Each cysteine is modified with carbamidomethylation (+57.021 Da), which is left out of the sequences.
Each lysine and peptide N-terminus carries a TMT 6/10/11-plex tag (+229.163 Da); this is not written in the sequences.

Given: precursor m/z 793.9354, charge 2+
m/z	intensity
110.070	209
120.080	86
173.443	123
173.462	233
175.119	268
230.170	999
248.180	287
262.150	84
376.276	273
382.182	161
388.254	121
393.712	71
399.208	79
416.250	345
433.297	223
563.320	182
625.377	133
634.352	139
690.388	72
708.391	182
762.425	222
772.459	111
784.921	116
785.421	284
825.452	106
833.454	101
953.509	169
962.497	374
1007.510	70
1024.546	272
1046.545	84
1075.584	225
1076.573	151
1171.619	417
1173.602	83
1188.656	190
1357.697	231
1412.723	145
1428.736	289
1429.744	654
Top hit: WFAQAELIHSR
Confidence: 0.99
PTMs: only the fixed ones; Elemental formula: C71[13C]4H112N19[15N]O18; Error: -0.3 ppm; Cleavages seen: 10 of 10; Neutral mass: 1585.856 Da
Fragment matches: 110.070 = imm(H) | 120.080 = imm(F) | 175.119 = y1 | 230.170 = whole tag | 262.150 = y2 | 382.182 = y3-NH3 | 388.254 = a1 | 399.208 = y3 | 416.250 = b1 | 563.320 = b2 | 625.377 = y5 | 634.352 = b3 | 762.425 = b4 | 784.921 = parent-H2O++ | 785.421 = parent-NH3++ | 825.452 = y7 | 833.454 = b5 | 953.509 = y8 | 962.497 = b6 | 1007.510 = y9-NH3 | 1024.546 = y9 | 1075.584 = b7 | 1171.619 = y10 | 1188.656 = b8

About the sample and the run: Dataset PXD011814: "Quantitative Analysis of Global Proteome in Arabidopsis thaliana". In terms of species, the sample is from Arabidopsis thaliana. The proteins had been digested by trypsin. The instrument in this experiment was Q Exactive; ions were fragmented by HCD.